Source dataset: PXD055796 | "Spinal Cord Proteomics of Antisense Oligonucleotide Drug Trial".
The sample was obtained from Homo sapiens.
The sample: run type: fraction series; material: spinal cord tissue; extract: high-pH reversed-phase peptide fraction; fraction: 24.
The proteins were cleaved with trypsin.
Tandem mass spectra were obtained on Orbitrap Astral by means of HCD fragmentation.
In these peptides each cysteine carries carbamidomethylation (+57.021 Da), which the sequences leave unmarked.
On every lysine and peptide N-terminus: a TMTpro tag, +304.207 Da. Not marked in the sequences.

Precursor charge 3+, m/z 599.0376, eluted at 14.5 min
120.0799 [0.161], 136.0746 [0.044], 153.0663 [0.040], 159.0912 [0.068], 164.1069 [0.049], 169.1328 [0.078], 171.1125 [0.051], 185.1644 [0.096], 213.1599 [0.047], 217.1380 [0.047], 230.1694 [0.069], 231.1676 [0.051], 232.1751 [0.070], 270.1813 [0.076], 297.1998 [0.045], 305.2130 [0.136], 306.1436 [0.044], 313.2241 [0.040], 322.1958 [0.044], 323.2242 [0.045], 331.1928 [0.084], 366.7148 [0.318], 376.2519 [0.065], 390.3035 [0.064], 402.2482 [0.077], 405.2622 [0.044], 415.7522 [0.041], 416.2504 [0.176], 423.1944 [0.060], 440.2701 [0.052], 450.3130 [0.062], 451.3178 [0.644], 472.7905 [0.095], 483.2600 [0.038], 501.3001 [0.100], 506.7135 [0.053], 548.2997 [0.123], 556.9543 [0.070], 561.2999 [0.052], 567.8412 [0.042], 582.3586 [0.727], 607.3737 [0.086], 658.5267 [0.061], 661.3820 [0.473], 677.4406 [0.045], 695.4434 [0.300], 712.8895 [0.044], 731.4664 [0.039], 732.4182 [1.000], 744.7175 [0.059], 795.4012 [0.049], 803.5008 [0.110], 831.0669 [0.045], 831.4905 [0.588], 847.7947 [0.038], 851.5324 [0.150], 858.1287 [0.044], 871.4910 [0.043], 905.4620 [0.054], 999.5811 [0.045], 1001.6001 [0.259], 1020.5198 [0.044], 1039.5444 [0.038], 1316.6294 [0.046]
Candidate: ADGLAVIGVLMK
ID confidence: 0.99
Modified residues: only the fixed ones
Monoisotopic mass: 1794.0934 Da
Error: -1.4 ppm
Backbone bonds with an ion: 10 of 11
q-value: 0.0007
Protein's organism: Homo sapiens
Order not shown by the fragments: D2-G3
Explained peaks:
451.3178,y1+
582.3586,y2+
695.4434,y3+
851.5324,y5+
376.2519,b1+
548.2997,b3+
661.3820,b4+
732.4182,b5+
831.4905,b6+
1001.6001,b8+
171.1125,int. GL
185.1644,int. VI-CO
213.1599,int. VI
270.1813,int. VIG
305.2130,intact tag